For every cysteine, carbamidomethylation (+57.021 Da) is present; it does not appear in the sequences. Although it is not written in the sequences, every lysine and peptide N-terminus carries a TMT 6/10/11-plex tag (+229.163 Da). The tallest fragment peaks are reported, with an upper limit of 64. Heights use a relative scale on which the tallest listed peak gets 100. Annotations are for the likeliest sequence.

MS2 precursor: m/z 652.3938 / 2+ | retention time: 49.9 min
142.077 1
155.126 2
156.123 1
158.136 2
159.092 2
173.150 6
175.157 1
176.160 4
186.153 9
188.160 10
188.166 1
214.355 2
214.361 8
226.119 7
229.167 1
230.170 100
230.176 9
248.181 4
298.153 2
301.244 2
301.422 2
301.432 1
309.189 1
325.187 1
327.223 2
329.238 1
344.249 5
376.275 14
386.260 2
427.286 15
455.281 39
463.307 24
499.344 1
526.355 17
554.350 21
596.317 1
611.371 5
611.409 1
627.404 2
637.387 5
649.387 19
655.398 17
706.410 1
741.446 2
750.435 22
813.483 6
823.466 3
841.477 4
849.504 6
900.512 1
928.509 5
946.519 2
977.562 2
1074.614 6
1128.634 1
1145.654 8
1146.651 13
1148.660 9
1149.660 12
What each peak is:
y1: 376.275
y2: 463.307
y3: 649.387
y4: 750.435
y5: 849.504
y6: 977.562
b1: 327.223
b2: 455.281
b3: 554.350
b4: 655.398
b5: 841.477
b6: 928.509
b4-H2O: 637.387
b5-H2O: 823.466
a2: 427.286
a3: 526.355
a4: 627.404
a5: 813.483
a6: 900.512
imm W: 159.092
cleaved tag: 230.170
Proposed peptide: PQVTWSK (0.85); none of these (0.15)
Calculated mass: 1302.7702 Da; Mass error: +2.2 ppm; Share of listed intensity explained: 68%; Bonds covered: 6 of 6; Neutral mass: 1302.773 Da

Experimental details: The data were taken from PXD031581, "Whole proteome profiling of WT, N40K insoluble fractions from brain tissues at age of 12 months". Species sampled: Mus musculus. Experimental condition: run type: fraction series; material: hippocampus; time: 12 months of age; extract: RIPA-insoluble fraction (8 M urea, 2% SDS); tmt mix: wild type and N40K transgenic; fraction: 25. The proteins underwent trypsin digestion. Instrument and fragmentation method: Q Exactive HF, HCD.